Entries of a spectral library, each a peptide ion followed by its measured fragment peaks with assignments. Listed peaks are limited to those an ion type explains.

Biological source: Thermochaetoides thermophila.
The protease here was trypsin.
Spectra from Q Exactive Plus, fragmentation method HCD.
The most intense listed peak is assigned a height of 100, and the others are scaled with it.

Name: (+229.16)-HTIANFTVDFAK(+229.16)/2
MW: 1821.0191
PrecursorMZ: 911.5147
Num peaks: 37
110.071 8 imm. H
120.080 5 imm. F
230.170 100 intact tag
339.233 18 a1+
367.228 55 b1+
376.275 47 y1+
440.283 7 a2+
447.311 25 y2+
450.264 6 b2-H2O+
468.276 46 b2+
553.364 11 a3+
563.349 13 b3-H2O+
581.360 40 b3+
594.380 70 y3+
652.396 28 b4+
709.408 28 y4+
766.440 27 b5+
808.477 20 y5+
885.514 9 a6+
902.510 40 precursor-H2O++
903.008 53 precursor-NH3++
909.523 29 y6+
913.507 18 b6+
996.539 7 b7-H2O+
1014.558 11 b7+
1056.597 21 y7+
1113.624 8 b8+
1170.634 28 y8+
1210.633 5 b9-H2O+
1224.651 4 y9-NH3+
1228.651 43 b9+
1241.671 42 y9+
1354.755 21 y10+
1375.724 9 b10+
1446.745 6 b11+
1447.757 6 b11+ M+1
1455.802 29 y11+
How sure: 99%

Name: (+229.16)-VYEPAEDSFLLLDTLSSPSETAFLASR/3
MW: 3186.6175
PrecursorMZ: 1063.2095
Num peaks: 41
120.080 67 imm. F
175.118 8 y1+
199.180 8 int LL-CO
217.081 6 int DT
227.175 12 int LL
230.169 8 intact tag
262.150 9 y2+
312.154 8 int LDT-H2O
329.238 4 b1+
330.165 5 int LDT
333.186 9 y3+
413.164 9 int PAED
446.270 8 y4+
492.301 8 b2+
593.341 6 y5+
621.343 53 b3+
765.426 10 y7+
789.435 35 b5+
894.463 6 y8+
918.470 18 b6+
981.495 5 y9+
1033.504 23 b7+
1060.539 6 y10-H2O+
1078.550 100 y10+
1102.522 58 b8-H2O+
1120.532 34 b8+
1135.568 4 y21++
1165.581 61 y11+
1234.598 6 y12-H2O+
1239.600 6 a9+
1249.590 8 b9-H2O+
1252.613 88 y12+
1267.598 52 b9+
1365.691 16 y13+
1380.683 32 b10+
1466.746 11 y14+
1493.772 10 b11+
1494.763 12 b11+ M+1
1581.769 12 y15+
1582.777 16 y15+ M+1
1694.852 6 y16+
How sure: 99%

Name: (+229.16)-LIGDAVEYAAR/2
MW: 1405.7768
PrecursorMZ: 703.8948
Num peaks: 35
136.075 27 imm. Y
158.092 8 y1-NH3+
175.118 48 y1+
229.129 15 y2-NH3+
230.170 69 intact tag
235.106 3 int YA
246.156 3 y2+
293.113 3 int EY
300.166 11 y3-NH3+
315.258 34 a1+
317.192 6 y3+
343.253 63 b1+
428.342 9 a2+
456.337 29 b2+
463.226 6 y4-NH3+
480.255 41 y4+
513.359 7 b3+
609.299 6 y5+
628.385 68 b4+
694.886 14 precursor-H2O++
699.424 44 b5+
708.367 5 y6+
770.493 6 a6+
779.403 100 y7+
798.491 39 b6+
877.407 4 y8-NH3+
894.430 11 y8+
899.539 8 a7+
927.534 90 b7+
951.450 66 y9+
1062.601 4 a8+
1064.535 89 y10+
1090.595 22 b8+
1161.633 21 b9+
1232.660 16 b10+
How sure: 99%